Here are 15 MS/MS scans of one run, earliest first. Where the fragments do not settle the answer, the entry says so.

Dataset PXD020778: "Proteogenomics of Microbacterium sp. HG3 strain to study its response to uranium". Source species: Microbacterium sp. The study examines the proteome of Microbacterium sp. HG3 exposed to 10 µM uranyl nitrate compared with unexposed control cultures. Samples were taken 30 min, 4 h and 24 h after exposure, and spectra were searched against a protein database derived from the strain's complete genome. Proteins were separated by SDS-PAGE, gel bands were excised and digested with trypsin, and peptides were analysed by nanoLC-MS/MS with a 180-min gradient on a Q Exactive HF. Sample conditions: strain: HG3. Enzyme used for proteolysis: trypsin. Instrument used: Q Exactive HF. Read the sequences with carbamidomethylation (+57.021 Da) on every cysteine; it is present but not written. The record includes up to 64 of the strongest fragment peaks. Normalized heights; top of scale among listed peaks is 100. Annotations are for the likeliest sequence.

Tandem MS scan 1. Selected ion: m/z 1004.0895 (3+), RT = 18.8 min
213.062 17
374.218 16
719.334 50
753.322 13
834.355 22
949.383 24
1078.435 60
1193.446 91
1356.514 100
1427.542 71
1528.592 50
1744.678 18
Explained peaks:
* 374.218 = y3 +AQR
* 719.334 = y6 +SEE
* 834.355 = y7 +D
* 949.383 = y8 +D
* 1078.435 = y9 +E
* 1193.446 = y10 +D
* 1356.514 = y11 +Y
* 1427.542 = y12 +A
* 1528.592 = y13 +T
* 1744.678 = y15 +SE
* 753.322 = b7
Leading candidate: TDAGDRHGISGAQSETAYDEDDSEEAQR - probable, 90%
Backbone bonds with an ion: 11 of 27

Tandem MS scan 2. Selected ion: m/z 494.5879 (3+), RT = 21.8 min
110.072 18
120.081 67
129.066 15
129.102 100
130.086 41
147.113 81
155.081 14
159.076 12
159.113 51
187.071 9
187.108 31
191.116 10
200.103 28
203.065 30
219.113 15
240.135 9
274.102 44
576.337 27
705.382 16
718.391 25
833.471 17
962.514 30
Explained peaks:
* 147.113 = y1 +K
* 576.337 = y6
* 705.382 = y7 +E
* 833.471 = y8 +K
* 962.514 = y9 +E
* 187.108 = b2 +VS
* 129.102 = y1-H2O
* 130.086 = y1-NH3
* 159.113 = a2
* 129.066 = internal GA
* 159.076 = internal TG
* 187.071 = internal DA
* 191.116 = internal AF-CO
* 203.065 = internal SD
* 219.113 = internal AF
* 274.102 = internal SDA
* 120.081 = imm F
Leading candidate: VSDAFEKETGATVK - probable, 90%
Backbone bonds with an ion: 6 of 13

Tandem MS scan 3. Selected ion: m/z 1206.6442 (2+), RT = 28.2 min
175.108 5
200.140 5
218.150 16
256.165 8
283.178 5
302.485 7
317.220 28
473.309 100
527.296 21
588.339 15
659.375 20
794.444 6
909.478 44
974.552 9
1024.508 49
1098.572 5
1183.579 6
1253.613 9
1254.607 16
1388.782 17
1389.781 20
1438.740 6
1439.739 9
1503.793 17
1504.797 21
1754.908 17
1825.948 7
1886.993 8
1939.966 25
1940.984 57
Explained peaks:
* 218.150 = y2 +AK
* 317.220 = y3 +V
* 473.309 = y5 +GV
* 588.339 = y6 +D
* 659.375 = y7 +A
* 974.552 = y10 +TTI
* 1388.782 = y15
* 1503.793 = y16 +D
* 527.296 = b5
* 794.444 = b8 +PVA
* 909.478 = b9 +D
* 1024.508 = b10 +D
* 1253.613 = b13 +SAA
* 1438.740 = b15 +GK
* 1939.966 = b20
* 200.140 = y2-H2O
* 175.108 = a2
* 256.165 = internal GVV
* 1389.781 = y15 13C
* 1439.739 = b15 13C
* 1504.797 = y16 13C
* 1940.984 = b20 13C
Leading candidate: TTPARPVADDSAAGKTTIADGVVAK - probable, 90%
Backbone bonds with an ion: 11 of 24

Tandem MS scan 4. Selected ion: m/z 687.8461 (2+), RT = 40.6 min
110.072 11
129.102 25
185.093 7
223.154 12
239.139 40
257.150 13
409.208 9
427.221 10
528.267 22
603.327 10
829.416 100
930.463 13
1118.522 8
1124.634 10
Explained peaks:
* 603.327 = y6
* 829.416 = y8 +PE
* 930.463 = y9 +T
* 257.150 = b2 +[Acetyl]-TL
* 239.139 = b2-H2O
* 427.221 = b4-H2O
* 528.267 = b5-H2O
Leading candidate: [Acetyl]-TLSTTPEQASAAR - probable, 90%
Backbone bonds with an ion: 4 of 12

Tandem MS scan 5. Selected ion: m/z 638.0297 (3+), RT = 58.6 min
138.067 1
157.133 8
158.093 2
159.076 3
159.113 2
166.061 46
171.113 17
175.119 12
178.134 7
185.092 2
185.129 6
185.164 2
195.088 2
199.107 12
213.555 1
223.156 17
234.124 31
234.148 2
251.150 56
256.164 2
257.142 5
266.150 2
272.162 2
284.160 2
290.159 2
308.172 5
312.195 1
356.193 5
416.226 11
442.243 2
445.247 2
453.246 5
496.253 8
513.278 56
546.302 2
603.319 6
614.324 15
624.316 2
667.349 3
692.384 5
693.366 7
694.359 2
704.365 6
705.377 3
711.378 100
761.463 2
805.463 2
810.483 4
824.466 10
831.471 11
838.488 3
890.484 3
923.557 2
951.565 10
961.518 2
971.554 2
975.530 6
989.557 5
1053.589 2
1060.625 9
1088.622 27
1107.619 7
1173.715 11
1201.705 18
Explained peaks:
* 175.119 = y1 +R
* 416.226 = y4 +PSG
* 513.278 = y5 +P
* 257.142 = y5++
* 614.324 = y6 +T
* 711.378 = y7 +P
* 356.193 = y7++
* 824.466 = y8 +L
* 1107.619 = y11 +PSV
* 831.471 = y16++
* 251.150 = b2 +IH
* 308.172 = b3 +G
* 692.384 = b6 +LDR
* 805.463 = b7 +I
* 989.557 = b9 +PS
* 1088.622 = b10 +V
* 1201.705 = b11 +L
* 158.093 = y1-NH3
* 496.253 = y5-NH3
* 693.366 = y7-H2O
* 694.359 = y7-NH3
* 290.159 = b3-H2O
* 223.156 = a2
* 1060.625 = a10
* 1173.715 = a11
* 171.113 = internal GL
* 185.092 = internal PS
* 195.088 = internal HG
* 199.107 = internal PT
* 266.150 = internal PSV-H2O
* 284.160 = internal PSV
* 442.243 = internal GLDR
Leading candidate: IHGLDRIPSVLPTPPSGR - secure, 99%
Backbone bonds with an ion: 11 of 17

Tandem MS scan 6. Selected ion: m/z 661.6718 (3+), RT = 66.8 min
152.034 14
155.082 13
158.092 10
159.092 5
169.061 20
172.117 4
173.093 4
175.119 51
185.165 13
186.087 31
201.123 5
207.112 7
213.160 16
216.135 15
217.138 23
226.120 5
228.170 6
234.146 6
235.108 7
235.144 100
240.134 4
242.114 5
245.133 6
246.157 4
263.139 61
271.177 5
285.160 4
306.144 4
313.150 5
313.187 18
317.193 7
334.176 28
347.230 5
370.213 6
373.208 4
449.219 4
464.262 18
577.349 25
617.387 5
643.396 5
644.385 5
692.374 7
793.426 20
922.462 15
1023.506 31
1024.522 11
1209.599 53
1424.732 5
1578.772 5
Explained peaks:
* 175.119 = y1 +R
* 246.157 = y2 +A
* 317.193 = y3 +A
* 464.262 = y4 +F
* 577.349 = y5 +I
* 692.374 = y6 +D
* 793.426 = y7 +T
* 922.462 = y8 +E
* 1023.506 = y9 +T
* 1209.599 = y10 +W
* 1424.732 = y12 +SK
* 1578.772 = y14 +GP
* 263.139 = b2 +VY
* 334.176 = b3 +A
* 158.092 = y1-NH3
* 235.144 = a2
* 155.082 = internal GP
* 207.112 = internal YA-CO
* 216.135 = internal SK
* 226.120 = internal AGP
* 235.108 = internal YA
* 242.114 = internal GPS
* 306.144 = internal YAA
* 313.150 = internal AGPS
* 313.187 = internal PSK
* 159.092 = imm W
Leading candidate: VYAAGPSKWTETDIFAAR - secure, 99%
Backbone bonds with an ion: 14 of 17

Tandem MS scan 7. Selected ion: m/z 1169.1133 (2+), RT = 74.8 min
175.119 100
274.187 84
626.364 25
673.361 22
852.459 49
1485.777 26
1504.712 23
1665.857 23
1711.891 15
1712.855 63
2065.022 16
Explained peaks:
* 175.119 = y1 +R
* 274.187 = y2 +V
* 673.361 = y6
* 1485.777 = y14
* 1711.891 = y16 +PE
* 626.364 = b6
* 852.459 = b8 +PE
Leading candidate: GLLDARPEPTAPAFVENGVEVR - uncertain, 60% or other - uncertain, 40%

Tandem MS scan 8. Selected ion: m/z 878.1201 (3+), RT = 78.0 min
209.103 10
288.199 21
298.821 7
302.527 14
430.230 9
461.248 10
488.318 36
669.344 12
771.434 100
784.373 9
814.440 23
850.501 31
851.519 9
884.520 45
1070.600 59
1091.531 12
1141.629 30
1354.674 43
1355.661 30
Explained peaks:
* 488.318 = y4
* 771.434 = y7 +PAD
* 884.520 = y8 +L
* 1070.600 = y9 +W
* 1141.629 = y10 +A
* 850.501 = b8
* 1354.674 = b13
* 209.103 = internal HA
Leading candidate: RPVVAVLDTGCGEHAWLPADIVTR - probable, 90%
Backbone bonds with an ion: 7 of 23

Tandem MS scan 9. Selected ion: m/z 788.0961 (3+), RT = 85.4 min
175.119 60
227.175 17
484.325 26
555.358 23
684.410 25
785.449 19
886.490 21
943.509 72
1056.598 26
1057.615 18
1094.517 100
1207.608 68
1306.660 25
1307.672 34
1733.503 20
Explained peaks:
* 175.119 = y1 +R
* 484.325 = y4 +PIV
* 555.358 = y5 +A
* 684.410 = y6 +E
* 785.449 = y7 +T
* 886.490 = y8 +T
* 943.509 = y9 +G
* 1056.598 = y10 +I
* 1094.517 = b11
* 1207.608 = b12 +L
* 1306.660 = b13 +V
* 1307.672 = b13 13C
Leading candidate: [Gln->pyro-Glu]-QVDRLQAGGGELVIGTTEAPIVR - probable, 90%
Backbone bonds with an ion: 10 of 22

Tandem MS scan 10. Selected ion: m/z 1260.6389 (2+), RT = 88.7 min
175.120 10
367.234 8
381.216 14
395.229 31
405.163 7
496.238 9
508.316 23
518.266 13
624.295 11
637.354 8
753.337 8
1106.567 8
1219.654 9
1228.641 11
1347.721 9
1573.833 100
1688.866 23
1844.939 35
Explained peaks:
* 175.120 = y1 +R
* 518.266 = y5
* 1106.567 = y10
* 1219.654 = y11 +I
* 1347.721 = y12 +K
* 1573.833 = y14 +PE
* 1688.866 = y15 +D
* 1844.939 = y17 +GV
* 405.163 = b3 +WM[Oxidation]A
* 1228.641 = parent-CH4SO++
Leading candidate: WM[Oxidation]AASLGVDPEKIEFQAIASANR - probable, 90%
Backbone bonds with an ion: 9 of 22

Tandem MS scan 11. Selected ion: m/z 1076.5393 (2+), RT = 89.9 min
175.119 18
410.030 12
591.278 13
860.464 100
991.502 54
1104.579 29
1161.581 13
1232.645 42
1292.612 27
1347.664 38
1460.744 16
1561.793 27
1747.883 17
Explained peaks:
* 175.119 = y1 +R
* 860.464 = y8
* 991.502 = y9 +M
* 1104.579 = y10 +L
* 1232.645 = y11 +Q
* 1347.664 = y12 +D
* 1460.744 = y13 +L
* 1561.793 = y14 +T
* 1747.883 = y16 +GE
* 591.278 = b5
* 1161.581 = b10
* 1292.612 = b11 +M
Leading candidate: FEKGETLDQLMPEAFAAVR - secure, 99%
Backbone bonds with an ion: 9 of 18

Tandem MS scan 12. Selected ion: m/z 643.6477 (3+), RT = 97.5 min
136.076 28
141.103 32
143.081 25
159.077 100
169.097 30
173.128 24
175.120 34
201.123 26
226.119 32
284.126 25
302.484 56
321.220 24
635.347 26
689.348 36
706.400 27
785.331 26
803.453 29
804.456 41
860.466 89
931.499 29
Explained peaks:
* 175.120 = y1 +R
* 635.347 = y5
* 706.400 = y6 +A
* 803.453 = y7 +P
* 860.466 = y8 +G
* 931.499 = y9 +A
* 159.077 = b2 +SA
* 785.331 = b8
* 141.103 = internal PA-CO
* 143.081 = internal AA
* 169.097 = internal PA
* 226.119 = internal AGP
* 284.126 = internal PDA
Leading candidate: SADDPDALAAAAGPAEAFLR - probable, 90%
Backbone bonds with an ion: 8 of 19

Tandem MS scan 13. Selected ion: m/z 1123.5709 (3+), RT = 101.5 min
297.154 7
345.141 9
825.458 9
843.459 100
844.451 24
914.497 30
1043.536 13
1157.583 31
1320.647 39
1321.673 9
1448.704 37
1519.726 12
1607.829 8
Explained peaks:
* 843.459 = y8
* 914.497 = y9 +A
* 1043.536 = y10 +E
* 1157.583 = y11 +N
* 1320.647 = y12 +Y
* 1448.704 = y14 +GA
* 1607.829 = b16
* 297.154 = internal PAQ
* 345.141 = internal TDQ
Leading candidate: LATDQIMAAIHGLSGQELAGAYNEAPAQGTIEK - probable, 90%
Backbone bonds with an ion: 7 of 32

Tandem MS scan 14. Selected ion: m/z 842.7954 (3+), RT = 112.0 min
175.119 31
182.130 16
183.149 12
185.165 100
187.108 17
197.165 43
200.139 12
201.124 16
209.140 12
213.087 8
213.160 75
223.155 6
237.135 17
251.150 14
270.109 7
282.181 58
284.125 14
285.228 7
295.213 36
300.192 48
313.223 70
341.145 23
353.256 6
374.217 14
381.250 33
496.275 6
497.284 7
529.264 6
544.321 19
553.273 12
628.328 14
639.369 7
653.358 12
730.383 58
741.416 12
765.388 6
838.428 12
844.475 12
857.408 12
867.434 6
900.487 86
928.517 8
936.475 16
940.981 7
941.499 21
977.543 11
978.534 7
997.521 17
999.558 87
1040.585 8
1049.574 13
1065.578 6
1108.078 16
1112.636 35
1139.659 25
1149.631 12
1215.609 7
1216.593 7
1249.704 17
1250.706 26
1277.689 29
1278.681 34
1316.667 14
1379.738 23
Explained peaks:
* 175.119 = y1 +R
* 374.217 = y4 +AAG
* 544.321 = y6 +AV
* 730.383 = y8 +GE
* 900.487 = y10 +GI
* 999.558 = y11 +V
* 1112.636 = y12 +L
* 1249.704 = y13 +H
* 200.139 = b2 +KA
* 313.223 = b3 +L
* 653.358 = b7
* 936.475 = b10 +PAD
* 1049.574 = b11 +L
* 1277.689 = b13 +VE
* 844.475 = y17-H2O++
* 928.517 = y19-H2O++
* 182.130 = b2-H2O
* 295.213 = b3-H2O
* 285.228 = a3
* 185.165 = internal LV-CO
* 213.087 = internal PD
* 213.160 = internal LV
* 223.155 = internal HL-CO
* 251.150 = internal HL
* 270.109 = internal PDG
* 282.181 = internal ALP
* 284.125 = internal PAD
* 341.145 = internal PDGA
* 496.275 = internal PADLV
* 1278.681 = b13 13C
Leading candidate: KALPDGAPADLVEHLVGIGEAVAAGR - secure, 99%
Backbone bonds with an ion: 13 of 25

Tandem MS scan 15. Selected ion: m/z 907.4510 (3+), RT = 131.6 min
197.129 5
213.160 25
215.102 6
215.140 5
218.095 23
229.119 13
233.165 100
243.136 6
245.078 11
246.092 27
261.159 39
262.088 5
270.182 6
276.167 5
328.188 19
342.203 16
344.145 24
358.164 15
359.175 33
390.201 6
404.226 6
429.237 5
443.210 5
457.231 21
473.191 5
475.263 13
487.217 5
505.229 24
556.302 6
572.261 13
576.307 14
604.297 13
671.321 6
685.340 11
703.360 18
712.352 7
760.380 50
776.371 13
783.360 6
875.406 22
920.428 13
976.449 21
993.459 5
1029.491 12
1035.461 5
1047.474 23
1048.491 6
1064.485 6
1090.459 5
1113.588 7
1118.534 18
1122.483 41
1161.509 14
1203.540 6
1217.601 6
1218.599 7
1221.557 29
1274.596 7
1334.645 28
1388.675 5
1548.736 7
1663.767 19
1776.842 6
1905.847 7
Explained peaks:
* 783.360 = y7
* 920.428 = y8 +H
* 1035.461 = y9 +D
* 1122.483 = y10 +S
* 1221.557 = y11 +V
* 1334.645 = y12 +L
* 1548.736 = y14 +DV
* 261.159 = b2 +FL
* 390.201 = b3 +E
* 505.229 = b4 +D
* 604.297 = b5 +V
* 243.136 = y2-H2O
* 1203.540 = y11-H2O
* 487.217 = b4-H2O
* 233.165 = a2
* 576.307 = a5
* 328.188 = internal DVI
* 342.203 = internal IVE
* 344.145 = internal EDV
* 358.164 = internal LED
* 457.231 = internal LEDV
Leading candidate: FLEDVIVEINDVLVSDHAGHQEEL - probable, 90%
Backbone bonds with an ion: 11 of 23
Probable second peptide in the scan: NMITGAAQM[Oxidation]DGAILVVAATDGPMAQTR [z=3] - b2 246.092, y2 276.167, b3 359.175, y3 404.226, y4 475.263, y6 703.360, y7 760.380, y8 875.406, y9 976.449, y11 1118.534, y12 1217.601